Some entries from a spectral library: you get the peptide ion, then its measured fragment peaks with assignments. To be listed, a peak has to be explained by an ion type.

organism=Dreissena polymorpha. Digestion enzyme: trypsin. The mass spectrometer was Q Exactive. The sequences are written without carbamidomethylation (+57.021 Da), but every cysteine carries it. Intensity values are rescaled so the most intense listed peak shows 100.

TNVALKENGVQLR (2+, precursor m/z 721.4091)
mass=102.055, RelativeIntensity=2, label=Imm-E
mass=112.087, RelativeIntensity=2, label=Imm-R-17
mass=129.113, RelativeIntensity=3, label=Imm-R
mass=158.093, RelativeIntensity=3, label=y1-17
mass=171.112, RelativeIntensity=2, label=internal-VA
mass=172.072, RelativeIntensity=3, label=internal-NG
mass=175.119, RelativeIntensity=21, label=y1
mass=186.124, RelativeIntensity=3, label=internal-NV-28
mass=188.103, RelativeIntensity=4, label=a2
mass=198.087, RelativeIntensity=3, label=b2-18
mass=199.072, RelativeIntensity=3, label=b2-17
mass=214.120, RelativeIntensity=3, label=internal-NV
mass=216.098, RelativeIntensity=100, label=b2
mass=242.150, RelativeIntensity=7, label=internal-QL
mass=242.186, RelativeIntensity=3, label=internal-LK
mass=285.156, RelativeIntensity=8, label=internal-NVA
mass=287.172, RelativeIntensity=3, label=a3
mass=288.202, RelativeIntensity=3, label=y2
mass=315.166, RelativeIntensity=62, label=b3
mass=358.209, RelativeIntensity=3, label=a4
mass=368.195, RelativeIntensity=2, label=b4-18
mass=369.177, RelativeIntensity=6, label=b4-17
mass=386.203, RelativeIntensity=37, label=b4
mass=416.264, RelativeIntensity=6, label=y3
mass=471.294, RelativeIntensity=6, label=a5
mass=472.269, RelativeIntensity=12, label=y8^2+
mass=482.264, RelativeIntensity=3, label=b5-17
mass=499.294, RelativeIntensity=7, label=b5
mass=515.334, RelativeIntensity=3, label=y4
mass=528.816, RelativeIntensity=6, label=y9^2+
mass=564.334, RelativeIntensity=10, label=y10^2+
mass=572.357, RelativeIntensity=9, label=y5
mass=613.868, RelativeIntensity=8, label=y11^2+
mass=614.365, RelativeIntensity=9, label=y11^2+ M+1
mass=686.393, RelativeIntensity=33, label=y6
mass=712.899, RelativeIntensity=8, label=p-17^2+
mass=797.433, RelativeIntensity=6, label=y7-18
mass=798.420, RelativeIntensity=3, label=y7-17
mass=815.438, RelativeIntensity=72, label=y7
mass=926.514, RelativeIntensity=6, label=y8-17
mass=943.532, RelativeIntensity=74, label=y8
mass=1039.585, RelativeIntensity=3, label=y9-17
mass=1056.618, RelativeIntensity=50, label=y9
mass=1127.652, RelativeIntensity=52, label=y10
mass=1137.585, RelativeIntensity=2, label=b11-17
mass=1226.739, RelativeIntensity=9, label=y11
ID confidence: 0.99

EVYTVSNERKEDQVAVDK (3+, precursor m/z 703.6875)
mass=147.112, RelativeIntensity=14, label=y1
mass=171.112, RelativeIntensity=5, label=internal-VA
mass=201.123, RelativeIntensity=100, label=a2
mass=211.107, RelativeIntensity=9, label=b2-18
mass=229.118, RelativeIntensity=23, label=b2
mass=237.123, RelativeIntensity=19, label=internal-YT-28
mass=244.093, RelativeIntensity=2, label=internal-NE
mass=244.129, RelativeIntensity=4, label=y2-18
mass=247.108, RelativeIntensity=12, label=internal-YT-18
mass=262.140, RelativeIntensity=27, label=y2
mass=265.119, RelativeIntensity=14, label=internal-YT
mass=361.208, RelativeIntensity=13, label=y3
mass=374.172, RelativeIntensity=3, label=b3-18
mass=432.244, RelativeIntensity=20, label=y4
mass=475.220, RelativeIntensity=14, label=b4-18
mass=659.369, RelativeIntensity=13, label=y6
mass=715.863, RelativeIntensity=4, label=y12^2+
mass=750.875, RelativeIntensity=3, label=y13-17^2+
mass=759.382, RelativeIntensity=49, label=y13^2+
mass=774.397, RelativeIntensity=4, label=y7
mass=800.405, RelativeIntensity=4, label=y14-17^2+
mass=808.915, RelativeIntensity=29, label=y14^2+
mass=850.425, RelativeIntensity=3, label=y15-18^2+
mass=859.435, RelativeIntensity=35, label=y15^2+
mass=931.971, RelativeIntensity=4, label=y16-18^2+
mass=940.973, RelativeIntensity=43, label=y16^2+
ID confidence: 0.99

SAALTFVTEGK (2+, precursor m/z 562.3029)
mass=84.045, RelativeIntensity=14, label=Imm-E-18
mass=84.081, RelativeIntensity=33, label=Imm-K-17
mass=86.097, RelativeIntensity=100, label=Imm-L/I
mass=102.056, RelativeIntensity=9, label=Imm-E
mass=120.081, RelativeIntensity=31, label=Imm-F
mass=129.102, RelativeIntensity=57, label=y1-18
mass=130.086, RelativeIntensity=11, label=y1-17
mass=131.082, RelativeIntensity=54, label=a2
mass=147.113, RelativeIntensity=22, label=y1
mass=157.134, RelativeIntensity=17, label=internal-AL-28
mass=159.077, RelativeIntensity=75, label=b2
mass=173.129, RelativeIntensity=9, label=internal-VT-28
mass=183.112, RelativeIntensity=4, label=internal-VT-18
mass=185.129, RelativeIntensity=10, label=internal-AL
mass=186.124, RelativeIntensity=2, label=y2-18
mass=187.108, RelativeIntensity=20, label=y2-17
mass=187.144, RelativeIntensity=6, label=internal-LT-28
mass=197.128, RelativeIntensity=3, label=internal-LT-18
mass=201.123, RelativeIntensity=12, label=internal-VT
mass=204.135, RelativeIntensity=22, label=y2
mass=215.140, RelativeIntensity=5, label=internal-LT
mass=219.149, RelativeIntensity=4, label=internal-FV-28
mass=221.129, RelativeIntensity=8, label=internal-TF-28
mass=230.114, RelativeIntensity=57, label=b3
mass=247.143, RelativeIntensity=2, label=internal-FV
mass=249.124, RelativeIntensity=13, label=internal-TF
mass=258.145, RelativeIntensity=12, label=y5-18^2+
mass=315.166, RelativeIntensity=10, label=y3-18
mass=333.177, RelativeIntensity=12, label=y3
mass=343.199, RelativeIntensity=2, label=b4
mass=348.192, RelativeIntensity=8, label=internal-TFV
mass=434.225, RelativeIntensity=34, label=y4
mass=533.293, RelativeIntensity=19, label=y5
mass=680.368, RelativeIntensity=21, label=y6
mass=781.411, RelativeIntensity=33, label=y7
mass=894.490, RelativeIntensity=11, label=y8
mass=965.527, RelativeIntensity=11, label=y9
ID confidence: 0.99

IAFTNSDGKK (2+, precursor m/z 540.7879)
mass=84.081, RelativeIntensity=17, label=Imm-K-17
mass=86.097, RelativeIntensity=100, label=Imm-L/I
mass=87.056, RelativeIntensity=8, label=Imm-N
mass=120.081, RelativeIntensity=52, label=Imm-F
mass=129.102, RelativeIntensity=28, label=y1-18
mass=130.086, RelativeIntensity=4, label=y1-17
mass=147.113, RelativeIntensity=10, label=y1
mass=157.133, RelativeIntensity=50, label=a2
mass=185.128, RelativeIntensity=36, label=b2
mass=186.123, RelativeIntensity=11, label=internal-GK
mass=191.118, RelativeIntensity=8, label=internal-AF-28
mass=202.083, RelativeIntensity=2, label=internal-NS
mass=216.098, RelativeIntensity=2, label=internal-TN
mass=219.113, RelativeIntensity=4, label=internal-AF
mass=221.128, RelativeIntensity=8, label=internal-FT-28
mass=249.123, RelativeIntensity=5, label=internal-FT
mass=275.208, RelativeIntensity=2, label=y2
mass=332.230, RelativeIntensity=17, label=y3
mass=366.188, RelativeIntensity=1, label=y7-18^2+
mass=375.193, RelativeIntensity=2, label=y7^2+
mass=388.180, RelativeIntensity=2, label=internal-SDGK
mass=439.721, RelativeIntensity=2, label=y8-18^2+
mass=447.256, RelativeIntensity=5, label=y4
mass=448.725, RelativeIntensity=11, label=y8^2+
mass=475.245, RelativeIntensity=6, label=y9-18^2+
mass=484.246, RelativeIntensity=5, label=y9^2+
mass=534.287, RelativeIntensity=9, label=y5
mass=630.324, RelativeIntensity=1, label=y6-18
mass=631.298, RelativeIntensity=2, label=y6-17
mass=648.329, RelativeIntensity=20, label=y6
mass=731.364, RelativeIntensity=2, label=y7-18
mass=732.355, RelativeIntensity=2, label=y7-17
mass=749.377, RelativeIntensity=31, label=y7
mass=878.440, RelativeIntensity=5, label=y8-18
mass=879.417, RelativeIntensity=1, label=y8-17
mass=896.447, RelativeIntensity=35, label=y8
mass=949.471, RelativeIntensity=2, label=y9-18
mass=967.484, RelativeIntensity=26, label=y9
ID confidence: 0.99

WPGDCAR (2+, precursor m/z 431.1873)
mass=70.066, RelativeIntensity=36, label=Imm-P
mass=112.087, RelativeIntensity=2, label=Imm-R-17
mass=127.087, RelativeIntensity=1, label=internal-PG-28
mass=133.043, RelativeIntensity=1, label=Imm-C(cam)
mass=155.082, RelativeIntensity=2, label=internal-PG
mass=158.092, RelativeIntensity=2, label=y1-17
mass=159.092, RelativeIntensity=100, label=Imm-W
mass=175.119, RelativeIntensity=17, label=y1
mass=246.156, RelativeIntensity=7, label=y2
mass=270.109, RelativeIntensity=2, label=internal-PGD
mass=338.147, RelativeIntensity=40, label=y6^2+
mass=389.157, RelativeIntensity=2, label=y3-17
mass=406.186, RelativeIntensity=36, label=y3
mass=501.176, RelativeIntensity=2, label=internal-PGDCA
mass=504.182, RelativeIntensity=2, label=y4-17
mass=521.213, RelativeIntensity=26, label=y4
mass=578.235, RelativeIntensity=42, label=y5
mass=658.259, RelativeIntensity=2, label=y6-17
mass=675.287, RelativeIntensity=66, label=y6
ID confidence: 0.99

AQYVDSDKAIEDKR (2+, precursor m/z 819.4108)
mass=136.076, RelativeIntensity=9, label=Imm-Y
mass=175.119, RelativeIntensity=44, label=y1
mass=183.077, RelativeIntensity=21, label=b2-17
mass=200.103, RelativeIntensity=87, label=b2
mass=303.212, RelativeIntensity=100, label=y2
mass=363.165, RelativeIntensity=38, label=b3
mass=719.859, RelativeIntensity=7, label=y12^2+
mass=731.401, RelativeIntensity=23, label=y6
mass=859.492, RelativeIntensity=26, label=y7
mass=1061.558, RelativeIntensity=12, label=y9
mass=1176.582, RelativeIntensity=46, label=y10
mass=1275.656, RelativeIntensity=13, label=y11
mass=1335.591, RelativeIntensity=7, label=b12
mass=1438.713, RelativeIntensity=29, label=y12
ID confidence: 0.99